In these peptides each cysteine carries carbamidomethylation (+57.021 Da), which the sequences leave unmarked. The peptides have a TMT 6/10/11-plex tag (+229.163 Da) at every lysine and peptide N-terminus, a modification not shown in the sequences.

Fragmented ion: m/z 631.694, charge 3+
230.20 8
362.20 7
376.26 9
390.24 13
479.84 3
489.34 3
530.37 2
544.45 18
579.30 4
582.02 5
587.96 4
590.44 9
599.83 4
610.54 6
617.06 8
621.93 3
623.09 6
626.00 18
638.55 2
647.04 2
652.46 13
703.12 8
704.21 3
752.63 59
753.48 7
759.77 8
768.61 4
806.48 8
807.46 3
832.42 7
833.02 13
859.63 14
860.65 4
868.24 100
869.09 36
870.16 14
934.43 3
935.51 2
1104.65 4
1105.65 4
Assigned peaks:
mz,ion
376.26,y(1)
489.34,y(2)
590.44,y(3)
806.48,y(5)
647.04,y(7)++
752.63,y(9)++
390.24,b(1)
479.84,b(4)++
544.45,b(5)++
587.96,b(6)++
652.46,b(7)++
703.12,b(8)++
362.20,a(1)
626.00,parent-H2O+++
807.46,y(5) isotope
Putative peptide: CPNKESETIK
Reliability: almost certain, 99%
Formula: C73[13C]12H144N17[15N]3O25S; Intensity explained: 40%; Bond coverage: 8 of 9; From protein: Integrin beta (Itgb1, A0ABK0LKB1); Location: 435-444; Measured neutral mass: 1892.060 Da; Residues whose order the peaks leave open: P2-N3

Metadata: Sample: Rattus norvegicus. The sample: strain: Han Wistar (RjHan:WI); time: 12 weeks on diet; diet: CDAA and CSAA animals mixed in one TMT plex. The digesting enzyme was trypsin. Recorded with CID fragmentation (instrument: Orbitrap Fusion Lumos). Fragments were measured at unit resolution, so match them within 0.5 m/z.